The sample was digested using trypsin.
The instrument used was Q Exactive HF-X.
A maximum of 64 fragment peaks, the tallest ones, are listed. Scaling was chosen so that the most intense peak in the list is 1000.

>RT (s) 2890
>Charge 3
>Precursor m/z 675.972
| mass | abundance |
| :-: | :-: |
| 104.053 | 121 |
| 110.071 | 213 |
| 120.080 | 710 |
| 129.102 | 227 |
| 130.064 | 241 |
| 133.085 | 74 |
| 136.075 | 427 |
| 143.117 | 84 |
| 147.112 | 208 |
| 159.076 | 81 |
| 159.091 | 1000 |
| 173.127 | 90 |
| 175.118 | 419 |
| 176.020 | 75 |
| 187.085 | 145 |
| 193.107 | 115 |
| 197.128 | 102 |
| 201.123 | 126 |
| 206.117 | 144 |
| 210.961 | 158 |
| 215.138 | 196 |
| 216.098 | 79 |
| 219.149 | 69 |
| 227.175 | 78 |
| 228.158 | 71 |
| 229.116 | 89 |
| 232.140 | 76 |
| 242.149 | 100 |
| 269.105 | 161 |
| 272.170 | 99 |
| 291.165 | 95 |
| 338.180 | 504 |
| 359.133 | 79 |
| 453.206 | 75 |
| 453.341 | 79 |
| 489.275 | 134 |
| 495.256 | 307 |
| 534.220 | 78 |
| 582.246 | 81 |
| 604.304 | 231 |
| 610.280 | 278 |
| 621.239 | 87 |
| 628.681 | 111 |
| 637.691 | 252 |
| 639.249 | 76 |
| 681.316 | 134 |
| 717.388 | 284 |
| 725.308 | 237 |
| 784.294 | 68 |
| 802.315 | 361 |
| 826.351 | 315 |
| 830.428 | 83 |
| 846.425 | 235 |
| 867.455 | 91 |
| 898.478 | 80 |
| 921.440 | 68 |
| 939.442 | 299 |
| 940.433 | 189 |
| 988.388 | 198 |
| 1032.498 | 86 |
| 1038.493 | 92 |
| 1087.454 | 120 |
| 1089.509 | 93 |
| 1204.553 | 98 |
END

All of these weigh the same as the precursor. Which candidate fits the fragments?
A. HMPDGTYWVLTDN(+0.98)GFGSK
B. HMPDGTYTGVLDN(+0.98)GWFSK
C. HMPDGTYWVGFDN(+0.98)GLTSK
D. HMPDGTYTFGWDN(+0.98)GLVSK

Which one? A, HMPDGTYWVLTDN(+0.98)GFGSK.

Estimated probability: 0.99
Peak annotations: y1 (147.112) | y3 (291.165) | y5 (495.256) | y6 (610.280) | y7 (725.308) | y8 (826.351) | y9 (939.442) | y10 (1038.493) | b2 (269.105) | b6 (639.249) | b7 (802.315) | b8 (988.388) | b9 (1087.454) | y1-H2O (129.102) | y9-H2O (921.440) | b6-H2O (621.239) | b7-H2O (784.294) | int GT (159.076) | int LT-H2O (197.128) | int LT (215.138) | int PDGTY (534.220) | immonium M (104.053) | immonium H (110.071) | immonium F (120.080) | immonium Y (136.075) | immonium W (159.091)